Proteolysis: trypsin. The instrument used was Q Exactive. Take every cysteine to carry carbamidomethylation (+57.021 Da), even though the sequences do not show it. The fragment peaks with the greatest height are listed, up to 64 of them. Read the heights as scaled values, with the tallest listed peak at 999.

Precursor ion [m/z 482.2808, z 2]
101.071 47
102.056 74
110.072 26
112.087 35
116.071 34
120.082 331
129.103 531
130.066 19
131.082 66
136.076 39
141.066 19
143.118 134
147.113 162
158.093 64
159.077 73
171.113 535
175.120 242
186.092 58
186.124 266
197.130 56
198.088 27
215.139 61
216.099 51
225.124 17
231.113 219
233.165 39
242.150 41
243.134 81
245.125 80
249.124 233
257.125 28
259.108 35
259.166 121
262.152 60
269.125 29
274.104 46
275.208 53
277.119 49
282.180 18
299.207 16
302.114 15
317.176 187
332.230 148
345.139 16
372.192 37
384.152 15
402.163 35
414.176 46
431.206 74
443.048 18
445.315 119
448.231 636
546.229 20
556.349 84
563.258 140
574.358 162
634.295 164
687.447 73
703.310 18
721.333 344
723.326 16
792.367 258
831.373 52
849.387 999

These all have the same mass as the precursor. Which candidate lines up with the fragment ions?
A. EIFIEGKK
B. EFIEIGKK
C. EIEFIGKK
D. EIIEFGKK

B, sequence EFIEIGKK.

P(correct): 99%
Identified fragments:
m/z 129.103: y1-18
m/z 120.082: imm. F
m/z 249.124: a2
m/z 574.358: y5
m/z 147.113: y1
m/z 332.230: y3
m/z 445.315: y4
m/z 556.349: y5-18
m/z 102.056: a1
m/z 687.447: y6
m/z 275.208: y2
m/z 277.119: b2
m/z 372.192: b3-18
m/z 259.108: b2-18
m/z 299.207: internal IGK
Looks chimeric with: IGASADWSR, charge 2, m/z 481.74; its peaks: b2 171.113, y1 175.120, b3 242.150, y2 262.152, y3 448.231, y4 563.258, y5 634.295, y6 721.333, y7 792.367, y8 849.387